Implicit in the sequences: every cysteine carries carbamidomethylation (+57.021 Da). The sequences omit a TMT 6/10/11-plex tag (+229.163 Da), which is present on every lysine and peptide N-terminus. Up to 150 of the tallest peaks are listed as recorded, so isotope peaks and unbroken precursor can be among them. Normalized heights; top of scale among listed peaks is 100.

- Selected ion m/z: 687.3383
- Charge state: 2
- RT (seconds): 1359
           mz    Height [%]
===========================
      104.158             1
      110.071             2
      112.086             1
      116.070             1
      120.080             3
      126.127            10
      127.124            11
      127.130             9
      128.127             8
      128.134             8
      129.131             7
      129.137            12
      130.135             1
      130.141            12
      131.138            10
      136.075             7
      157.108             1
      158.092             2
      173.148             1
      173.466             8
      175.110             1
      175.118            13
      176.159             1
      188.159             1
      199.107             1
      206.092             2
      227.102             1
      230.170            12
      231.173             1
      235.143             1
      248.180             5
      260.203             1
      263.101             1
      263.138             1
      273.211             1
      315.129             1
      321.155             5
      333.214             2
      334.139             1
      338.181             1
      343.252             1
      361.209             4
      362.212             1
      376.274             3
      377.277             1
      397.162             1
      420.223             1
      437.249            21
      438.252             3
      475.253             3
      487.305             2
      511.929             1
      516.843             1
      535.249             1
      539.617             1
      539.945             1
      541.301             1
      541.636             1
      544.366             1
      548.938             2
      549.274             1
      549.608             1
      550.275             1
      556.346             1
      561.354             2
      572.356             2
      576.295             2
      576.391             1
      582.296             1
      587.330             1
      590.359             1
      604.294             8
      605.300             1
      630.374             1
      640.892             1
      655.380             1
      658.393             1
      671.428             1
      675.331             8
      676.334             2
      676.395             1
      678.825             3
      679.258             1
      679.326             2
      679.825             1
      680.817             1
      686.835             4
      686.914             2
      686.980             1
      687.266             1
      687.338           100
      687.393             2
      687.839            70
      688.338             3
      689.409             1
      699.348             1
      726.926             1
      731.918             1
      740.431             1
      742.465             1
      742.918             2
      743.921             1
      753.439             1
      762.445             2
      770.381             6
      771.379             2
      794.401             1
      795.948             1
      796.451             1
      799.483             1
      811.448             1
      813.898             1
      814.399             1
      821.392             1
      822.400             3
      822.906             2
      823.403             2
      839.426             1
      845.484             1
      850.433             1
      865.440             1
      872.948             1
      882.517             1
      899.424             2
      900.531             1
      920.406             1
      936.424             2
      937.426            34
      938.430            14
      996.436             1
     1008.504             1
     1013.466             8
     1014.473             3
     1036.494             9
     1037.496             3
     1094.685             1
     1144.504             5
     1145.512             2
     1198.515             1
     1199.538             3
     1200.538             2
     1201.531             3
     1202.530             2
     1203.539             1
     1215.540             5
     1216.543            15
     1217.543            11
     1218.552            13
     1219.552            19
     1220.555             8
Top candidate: MNEAFDVYR
How sure: 99%
PTMs: only the fixed ones
Bonds covered: 8 of 8
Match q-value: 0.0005
Neutral mass: 1372.662 Da
Residues whose order the peaks leave open: none
Ion assignments: R-NH3 immonium = 112.086 | F immonium = 120.080 | reporter = 126.127 | reporter = 127.124 | reporter = 127.130 | reporter = 128.127 | reporter = 128.134 | reporter = 129.131 | reporter = 129.137 | reporter = 130.135 | reporter = 130.141 | reporter = 131.138 | Y immonium = 136.075 | y1-H2O = 157.108 | y1-NH3 = 158.092 | y1 = 175.118 | tag ion = 230.170 | tag ion iso1 = 231.173 | VY-CO internal = 235.143 | FD internal = 263.101 | VY internal = 263.138 | NEA internal = 315.129 | y2-NH3 = 321.155 | a1 = 333.214 | AFD internal = 334.139 | y2 = 338.181 | b1 = 361.209 | b1 iso1 = 362.212 | y3-NH3 = 420.223 | y3 = 437.249 | y3 iso1 = 438.252 | b2 = 475.253 | y4-NH3 = 535.249 | a3 = 576.295 | b3 = 604.294 | b3 iso1 = 605.300 | b4 = 675.331 | b4 iso1 = 676.334 | prec-NH3(2+) = 678.825 | prec-NH3(2+) iso1 = 679.326 | prec-NH3(2+) iso2 = 679.825 | prec(2+) = 687.338 | prec(2+) iso1 = 687.839 | prec(2+) iso2 = 688.338 | y5 = 699.348 | y6 = 770.381 | y6 iso1 = 771.379 | a5 = 794.401 | b5 = 822.400 | b5 iso1 = 823.403 | y7 = 899.424 | b6-NH3 = 920.406 | b6 = 937.426 | b6 iso1 = 938.430 | y8-NH3 = 996.436 | a7 = 1008.504 | y8 = 1013.466 | y8 iso1 = 1014.473 | b7 = 1036.494 | b7 iso1 = 1037.496

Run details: Species of origin: Thermochaetoides thermophila. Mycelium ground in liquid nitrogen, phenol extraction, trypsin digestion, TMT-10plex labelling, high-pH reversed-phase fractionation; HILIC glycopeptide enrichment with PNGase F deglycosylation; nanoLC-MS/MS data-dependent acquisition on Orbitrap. Experimental condition: strain: CGMCC 3.17990; material: mycelium; medium: CCM medium; time: 3 days growth; temperature: 30, 50 and 55 °C mixed in one TMT set; fraction: 16. Proteolysis: trypsin. Instrument: Q Exactive Plus (fragmentation by HCD).